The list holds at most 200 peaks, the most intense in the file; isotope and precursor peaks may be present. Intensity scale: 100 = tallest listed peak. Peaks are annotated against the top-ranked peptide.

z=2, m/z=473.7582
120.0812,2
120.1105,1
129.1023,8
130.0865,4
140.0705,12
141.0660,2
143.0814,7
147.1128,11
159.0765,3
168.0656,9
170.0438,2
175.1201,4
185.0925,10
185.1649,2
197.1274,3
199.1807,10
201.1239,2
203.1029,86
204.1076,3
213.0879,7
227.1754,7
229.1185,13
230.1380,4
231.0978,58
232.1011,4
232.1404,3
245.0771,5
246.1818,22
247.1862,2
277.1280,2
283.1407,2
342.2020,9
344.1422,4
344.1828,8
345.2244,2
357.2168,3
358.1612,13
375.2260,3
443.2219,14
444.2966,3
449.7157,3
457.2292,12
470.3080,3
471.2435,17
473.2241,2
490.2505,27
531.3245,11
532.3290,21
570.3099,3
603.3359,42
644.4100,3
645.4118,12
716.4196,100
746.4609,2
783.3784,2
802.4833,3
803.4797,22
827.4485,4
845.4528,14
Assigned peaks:
y1-H2O	129.1023
y1-NH3	130.0865
y1	147.1128
int. LL-CO	199.1807
int. LD-CO	201.1239
a2	203.1029
a2 isotope	204.1076
b2-H2O	213.0879
int. LL	227.1754
int. LD	229.1185
b2	231.0978
b2 isotope	232.1011
int. DE	245.0771
y2	246.1818
y2 isotope	247.1862
int. LLD	342.2020
b3	344.1828
y3-H2O	357.2168
int. LDE	358.1612
y3	375.2260
int. LDEV	457.2292
int. ELLD	471.2435
y4	490.2505
y5	603.3359
y6	716.4196
y7-H2O	827.4485
Plausible peptides:
1. TELLDEVK, probability 0.99
Modified residues: none
Monoisotopic mass: 945.5019 Da
Cleavages seen: 6 of 7
Protein match: HBS1-like protein (LOC113492864, A0A7E5VDL7)
Species: Trichoplusia ni
Measured neutral mass: 945.502 Da
Order not fixed by the main ion series: T1-E2

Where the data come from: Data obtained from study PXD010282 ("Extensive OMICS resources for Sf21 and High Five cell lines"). Species listed for the study: Spodoptera frugiperda and Trichoplusia ni. Conditions of this sample: strain: High Five; material: cells; extract: tryptic peptides, high pH reversed-phase prefractionated; method: MaxQuant Andromeda peak list, HCD FTMS. For digestion, trypsin was used. These are deconvoluted peaks, so an ion of higher charge, the precursor included, can appear at its 1+ m/z.